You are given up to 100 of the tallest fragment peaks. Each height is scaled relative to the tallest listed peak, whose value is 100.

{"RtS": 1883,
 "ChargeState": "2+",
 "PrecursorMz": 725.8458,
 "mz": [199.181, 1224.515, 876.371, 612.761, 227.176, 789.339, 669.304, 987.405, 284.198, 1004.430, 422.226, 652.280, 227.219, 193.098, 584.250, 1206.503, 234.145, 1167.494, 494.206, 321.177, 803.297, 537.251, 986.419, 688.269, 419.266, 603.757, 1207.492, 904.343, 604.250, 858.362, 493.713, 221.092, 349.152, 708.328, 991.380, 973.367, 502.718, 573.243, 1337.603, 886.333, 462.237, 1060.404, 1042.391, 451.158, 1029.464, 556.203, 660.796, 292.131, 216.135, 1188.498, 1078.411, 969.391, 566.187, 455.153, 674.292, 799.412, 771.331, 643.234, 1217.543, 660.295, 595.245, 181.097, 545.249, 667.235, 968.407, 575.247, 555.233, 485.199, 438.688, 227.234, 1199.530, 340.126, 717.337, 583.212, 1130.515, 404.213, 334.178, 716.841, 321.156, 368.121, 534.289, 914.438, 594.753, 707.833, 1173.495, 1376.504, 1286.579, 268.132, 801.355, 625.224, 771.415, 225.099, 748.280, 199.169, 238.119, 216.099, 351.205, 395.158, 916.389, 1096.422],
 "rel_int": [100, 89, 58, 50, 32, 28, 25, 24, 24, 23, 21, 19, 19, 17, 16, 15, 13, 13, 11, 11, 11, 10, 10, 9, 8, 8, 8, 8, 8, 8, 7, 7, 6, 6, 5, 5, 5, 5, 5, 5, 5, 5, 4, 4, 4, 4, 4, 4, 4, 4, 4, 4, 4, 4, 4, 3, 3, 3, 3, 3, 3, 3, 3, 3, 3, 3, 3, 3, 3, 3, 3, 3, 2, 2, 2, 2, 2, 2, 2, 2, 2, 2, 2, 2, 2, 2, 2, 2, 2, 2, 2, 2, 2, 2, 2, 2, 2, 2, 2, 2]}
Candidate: LIGYQSHDDTSSK - very strong
Precursor mass error: +2.4 ppm | Intensity explained: 81% | Cleavages seen: 11 of 12 | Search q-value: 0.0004 | From protein: Eukaryotic translation initiation factor 4E family member 1c isoform X1 (eif4e1c, A0AC58H109) | Protein positions: 241-253 | Order taken from the database: S12-K13
Peak annotations:
ion	m/z
a2	199.18
y11	1224.52
y8	876.37
y11++	612.76
b2	227.18
y7	789.34
y12++	669.30
y9-NH3	987.41
b3	284.20
y9	1004.43
y4	422.23
y6	652.28
int(GY-CO)	193.10
y10++	584.25
y11-H2O	1206.50
y2	234.15
y10	1167.49
y9-NH3++	494.21
y3	321.18
y5	537.25
y9-H2O	986.42
y11-H2O++	603.76
y11-NH3	1207.49
y11-NH3++	604.25
y8-H2O	858.36
y9-H2O++	493.71
int(GY)	221.09
int(GYQ)	349.15
y9++	502.72
y12	1337.60
int(IGYQ)	462.24
b9	1029.46
y12-NH3++	660.80
int(YQ)	292.13
y2-H2O	216.14
int(SHDD)	455.15
b7	799.41
y7-H2O	771.33
b11	1217.54
y12-H2O++	660.30
y10-H2O++	575.25
y8++	438.69
b11-H2O	1199.53
int(SHD)	340.13
p-NH3++	717.34
b10	1130.52
y4-H2O	404.21
int(IGY)	334.18
p-H2O++	716.84
int(HDD)	368.12
b8	914.44
b12-H2O	1286.58
a7	771.42
int(SH)	225.10
int(QS)	216.10

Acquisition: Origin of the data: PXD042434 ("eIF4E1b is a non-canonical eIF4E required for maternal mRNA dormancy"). Taxon: Danio rerio. Digestion was done with trypsin. How were the ions fragmented? By HCD.